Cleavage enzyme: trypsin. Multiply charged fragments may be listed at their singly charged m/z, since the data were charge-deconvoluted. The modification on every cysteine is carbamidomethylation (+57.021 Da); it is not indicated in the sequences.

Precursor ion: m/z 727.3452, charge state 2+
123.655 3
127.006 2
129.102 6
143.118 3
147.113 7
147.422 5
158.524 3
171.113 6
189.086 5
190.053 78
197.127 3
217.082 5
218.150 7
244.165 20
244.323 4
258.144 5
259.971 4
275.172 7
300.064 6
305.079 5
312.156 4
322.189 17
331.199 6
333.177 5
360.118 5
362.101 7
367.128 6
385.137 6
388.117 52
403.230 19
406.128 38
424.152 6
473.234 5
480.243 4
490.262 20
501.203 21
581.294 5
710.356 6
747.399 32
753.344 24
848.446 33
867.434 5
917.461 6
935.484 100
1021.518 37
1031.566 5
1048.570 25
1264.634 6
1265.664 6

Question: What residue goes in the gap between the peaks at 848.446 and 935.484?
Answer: The difference is 87.038, which corresponds to serine (S), residue mass 87.032.

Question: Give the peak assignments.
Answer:
y1	147.113
y2	275.172
y4	403.230
y5	490.262
y8	747.399
y9	848.446
y10	935.484
y11	1048.570
y13	1264.634
b1	190.053
b2	305.079
b3	406.128
y1-H2O	129.102
y2-NH3	258.144
y5-NH3	473.234
y10-H2O	917.461
b3-H2O	388.117
b4-H2O	501.203
internal ST	189.086
internal DT	217.082

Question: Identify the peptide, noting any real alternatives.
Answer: [Acetyl]-M[Oxidation]DTLSTGSLSGAQK - 99%

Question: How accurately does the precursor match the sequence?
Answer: Since the calculated m/z is 727.3456, the error works out to -0.5 ppm.

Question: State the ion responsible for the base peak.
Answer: The peak at m/z 935.484 is assigned to y10, which represents the last 10 residues (STGSLSGAQK), charge 1+.

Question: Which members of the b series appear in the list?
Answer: b1, b2 and b3.

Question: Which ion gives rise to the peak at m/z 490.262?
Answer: The signal at m/z 490.262 corresponds to y5, namely the last 5 residues (SGAQK), charge 1+.